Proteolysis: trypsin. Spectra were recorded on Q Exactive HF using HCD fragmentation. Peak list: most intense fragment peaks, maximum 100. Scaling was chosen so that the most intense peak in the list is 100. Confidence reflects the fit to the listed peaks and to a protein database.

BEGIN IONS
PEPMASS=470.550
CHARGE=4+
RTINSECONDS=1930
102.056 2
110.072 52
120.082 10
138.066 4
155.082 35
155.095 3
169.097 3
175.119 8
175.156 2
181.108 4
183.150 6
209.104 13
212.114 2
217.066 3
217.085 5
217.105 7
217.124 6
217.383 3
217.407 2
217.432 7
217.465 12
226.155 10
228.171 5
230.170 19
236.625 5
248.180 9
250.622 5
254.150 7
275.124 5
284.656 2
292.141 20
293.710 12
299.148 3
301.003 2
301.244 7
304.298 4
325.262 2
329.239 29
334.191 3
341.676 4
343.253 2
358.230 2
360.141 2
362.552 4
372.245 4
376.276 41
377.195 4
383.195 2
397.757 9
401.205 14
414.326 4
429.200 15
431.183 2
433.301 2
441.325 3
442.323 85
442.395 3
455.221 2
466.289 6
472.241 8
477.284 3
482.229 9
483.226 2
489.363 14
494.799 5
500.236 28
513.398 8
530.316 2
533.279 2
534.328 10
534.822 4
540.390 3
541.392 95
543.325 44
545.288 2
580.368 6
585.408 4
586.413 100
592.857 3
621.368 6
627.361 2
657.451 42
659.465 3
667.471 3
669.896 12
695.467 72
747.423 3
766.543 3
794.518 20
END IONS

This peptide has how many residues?
14 residues long.

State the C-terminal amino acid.
K = lysine.

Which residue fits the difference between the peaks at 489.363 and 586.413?
Delta = 97.050; match: proline (P) (residue mass 97.053).

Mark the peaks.
- 376.276: y1 +K[+229.1629]
- 489.363: y2 +I
- 586.413: y3 +P
- 293.710: y3++
- 657.451: y4 +A
- 397.757: y5++ +H
- 466.289: y6++ +H
- 494.799: y7++ +G
- 543.325: y8++ +P
- 362.552: y8+++
- 592.857: y9++ +V
- 621.368: y10++ +G
- 669.896: y11++ +P
- 329.239: b1 +[+229.1629]-V
- 442.323: b2 +L
- 541.392: b3 +V
- 695.467: b5 +PG
- 534.328: b9-H2O++
- 301.244: a1
- 414.326: a2
- 513.398: a3
- 667.471: a5
- 155.082: int. PG
- 169.097: int. AP
- 181.108: int. HA-CO
- 209.104: int. HA
- 254.150: int. VPG
- 275.124: int. HH
- 292.141: int. PGH
- 429.200: int. PGHH
- 500.236: int. PGHHA
- 545.288: int. PGVPGH
- 110.072: imm H
- 230.170: cleaved tag

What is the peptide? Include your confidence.
[+229.1629]-VLVPGVPGHHAPIK[+229.1629] [99%]